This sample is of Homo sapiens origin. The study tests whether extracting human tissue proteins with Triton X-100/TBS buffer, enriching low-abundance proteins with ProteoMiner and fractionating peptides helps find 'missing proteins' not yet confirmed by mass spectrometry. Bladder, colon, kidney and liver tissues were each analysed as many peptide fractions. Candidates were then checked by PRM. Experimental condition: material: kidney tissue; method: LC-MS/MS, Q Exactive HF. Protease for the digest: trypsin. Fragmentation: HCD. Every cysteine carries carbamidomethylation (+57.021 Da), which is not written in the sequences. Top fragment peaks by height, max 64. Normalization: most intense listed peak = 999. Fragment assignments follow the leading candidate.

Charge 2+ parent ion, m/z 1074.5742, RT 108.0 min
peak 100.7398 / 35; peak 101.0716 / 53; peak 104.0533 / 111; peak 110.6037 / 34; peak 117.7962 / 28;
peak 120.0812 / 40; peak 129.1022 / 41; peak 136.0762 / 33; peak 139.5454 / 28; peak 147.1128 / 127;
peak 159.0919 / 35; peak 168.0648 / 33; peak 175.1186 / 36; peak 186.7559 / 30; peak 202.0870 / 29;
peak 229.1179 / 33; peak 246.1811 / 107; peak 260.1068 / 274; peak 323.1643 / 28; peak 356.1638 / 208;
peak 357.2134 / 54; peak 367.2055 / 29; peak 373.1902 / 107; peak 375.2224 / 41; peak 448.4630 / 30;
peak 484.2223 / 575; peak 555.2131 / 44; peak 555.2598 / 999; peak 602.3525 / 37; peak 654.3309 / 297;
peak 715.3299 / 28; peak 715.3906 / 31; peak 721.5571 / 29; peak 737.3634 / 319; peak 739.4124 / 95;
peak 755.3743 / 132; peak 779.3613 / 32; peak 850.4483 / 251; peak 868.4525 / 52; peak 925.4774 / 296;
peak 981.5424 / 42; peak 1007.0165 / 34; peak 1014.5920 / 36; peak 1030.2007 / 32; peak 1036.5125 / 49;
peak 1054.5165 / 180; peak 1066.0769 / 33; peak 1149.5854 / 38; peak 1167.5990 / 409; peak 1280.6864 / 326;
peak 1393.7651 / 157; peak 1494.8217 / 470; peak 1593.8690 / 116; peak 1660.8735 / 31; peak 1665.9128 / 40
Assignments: y1 +K at 147.1128, y2 +V at 246.1811, y3 +E at 375.2224, y5 +NI at 602.3525, y6 +H at 739.4124, y8 +GE at 925.4774, y9 +E at 1054.5165, y10 +L at 1167.5990, y12 +LI at 1393.7651, y13 +T at 1494.8217, y14 +V at 1593.8690, b3 +(pyro)-QIM at 356.1638, b4 +Q at 484.2223, b5 +A at 555.2598, b6 +V at 654.3309, b7 +T at 755.3743, b8 +L at 868.4525, b9 +I at 981.5424, b12 +LEG at 1280.6864, y1-H2O at 129.1022, y3-H2O at 357.2134, y9-H2O at 1036.5125, y10-H2O at 1149.5854, b7-H2O at 737.3634, b8-H2O at 850.4483, internal EV at 229.1179, internal MQ at 260.1068, internal IMQ at 373.1902, Q immonium at 101.0716, M immonium at 104.0533
Plausible peptides:
- (pyro)-QIMQAVTLILEGEHNIEVK | near certain
Monoisotopic mass: 2147.1296 Da
Mass error: +2.0 ppm
Matched intensity: 88%
Protein's organism: Homo sapiens
Measured neutral mass: 2147.134 Da
Order not fixed by the main ion series: Q1-M3, N15-I16